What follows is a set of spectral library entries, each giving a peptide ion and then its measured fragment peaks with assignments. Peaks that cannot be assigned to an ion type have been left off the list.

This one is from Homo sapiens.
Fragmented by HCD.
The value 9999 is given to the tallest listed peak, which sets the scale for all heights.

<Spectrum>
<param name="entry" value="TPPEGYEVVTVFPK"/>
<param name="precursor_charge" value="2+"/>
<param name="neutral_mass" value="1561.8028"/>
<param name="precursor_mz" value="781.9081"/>
<mz>120.081 129.102 136.075 147.112 171.112 199.107 201.123 226.154 227.103 244.165 391.233 591.345 675.298 682.856 690.417 731.384 918.531 972.468 1138.611 1267.658 1364.705</mz>
<intensity>2245 1413 1778 823 8070 3896 419 1346 793 6308 2040 1091 1023 2636 940 9999 882 840 1850 1164 7187</intensity>
<assignment>"immonium F" "y(1)-H2O" "immonium Y" "y(1)" "a(2)" "b(2)" "int. VT" "y(2)-H2O" "int. PE" "y(2)" "y(3)" "y(5)" "int. PEGYEV" "y(12)²⁺" "y(6)" "y(13)²⁺" "y(8)" "b(9)" "y(10)" "y(11)" "y(12)"</assignment>
</Spectrum>
Estimated confidence: confident, 99%

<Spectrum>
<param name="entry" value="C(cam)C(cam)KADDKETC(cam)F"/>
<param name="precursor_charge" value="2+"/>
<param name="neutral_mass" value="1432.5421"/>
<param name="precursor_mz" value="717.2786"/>
<mz>120.081 133.043 166.086 234.091 244.131 262.085 289.132 293.073 308.106 321.068 326.116 430.193 449.163 495.194 504.198 520.198 554.724 635.229 684.301 750.253 799.330 914.357 985.391 989.379 1113.484</mz>
<intensity>2591 9999 1970 1588 1552 6405 2097 2657 2760 8331 9582 2481 1654 1568 1553 2732 1526 3343 1686 3095 1361 1675 3076 1297 2305</intensity>
<assignment>"immonium F" "a(1)" "y(1)" "int. TC(cam)-CO" "int. DK" "int. TC(cam)" "int. C(cam)K" "a(2)" "y(2)-H2O" "b(2)" "y(2)" "int. KADD" "b(3)" "b(8)-H2O²⁺" "b(8)²⁺" "b(4)" "b(9)²⁺" "b(5)" "y(5)" "b(6)" "y(6)" "y(7)" "y(8)" "b(8)-H2O" "y(9)"</assignment>
</Spectrum>
Estimated confidence: confident, 99%

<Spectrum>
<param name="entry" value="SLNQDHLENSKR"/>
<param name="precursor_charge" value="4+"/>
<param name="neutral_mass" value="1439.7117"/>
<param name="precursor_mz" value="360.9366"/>
<mz>110.072 173.129 175.119 201.124 253.093 303.214 373.713 390.247 414.207 442.241 490.749 499.756 504.291 554.778 555.277 563.785 612.295 620.810 633.336 746.414</mz>
<intensity>969 9999 1267 771 446 303 423 997 1759 1949 431 1946 1484 1004 1274 330 325 1639 1526 1359</intensity>
<assignment>"immonium H" "a(2)" "y(1)" "b(2)" "int. DH" "y(2)" "y(6)²⁺" "y(3)" "y(10)³⁺" "y(7)²⁺" "y(8)-H2O²⁺" "y(8)²⁺" "y(4)" "y(9)-H2O²⁺" "y(9)-NH3²⁺" "y(9)²⁺" "y(10)-NH3²⁺" "y(10)²⁺" "y(5)" "y(6)"</assignment>
</Spectrum>
Estimated confidence: confident, 99%

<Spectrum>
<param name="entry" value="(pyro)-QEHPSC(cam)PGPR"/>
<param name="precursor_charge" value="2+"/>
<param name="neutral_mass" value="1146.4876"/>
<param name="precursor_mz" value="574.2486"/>
<mz>110.071 175.118 185.091 213.086 255.144 350.145 378.140 385.684 409.217 426.244 454.212 562.223 565.241 586.275 673.304 704.248 722.253 753.333 770.359 876.327</mz>
<intensity>3280 440 210 143 161 2269 5497 759 201 1192 1241 166 434 483 1150 217 354 203 9999 282</intensity>
<assignment>"immonium H" "y(1)" "int. PS" "a(2)" "y(2)-NH3" "a(3)" "b(3)" "y(7)²⁺" "y(4)-NH3" "y(4)" "y(8)²⁺" "b(5)" "parent-H2O²⁺" "y(5)" "y(6)" "b(6)-H2O" "b(6)" "y(7)-NH3" "y(7)" "b(8)"</assignment>
</Spectrum>
Estimated confidence: confident, 99%

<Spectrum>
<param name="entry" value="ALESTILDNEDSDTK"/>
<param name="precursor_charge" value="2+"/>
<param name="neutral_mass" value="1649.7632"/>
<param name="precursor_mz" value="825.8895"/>
<mz>102.055 129.102 147.113 157.134 185.128 187.145 215.139 243.133 248.161 314.171 450.219 484.238 597.325 808.325 923.355 1036.442 1131.509 1149.530 1337.609 1466.658</mz>
<intensity>1603 2241 1631 4512 5274 1216 1756 1526 1325 2636 1313 2125 1784 2441 5243 9999 1859 3537 3299 1257</intensity>
<assignment>"immonium E" "y(1)-H2O" "y(1)" "a(2)" "b(2)" "int. TI-CO" "int. TI" "int. LE" "y(2)" "b(3)" "y(4)" "b(5)-H2O" "b(6)-H2O" "y(7)" "y(8)" "y(9)" "y(10)-H2O" "y(10)" "y(12)" "y(13)"</assignment>
</Spectrum>
Estimated confidence: confident, 99%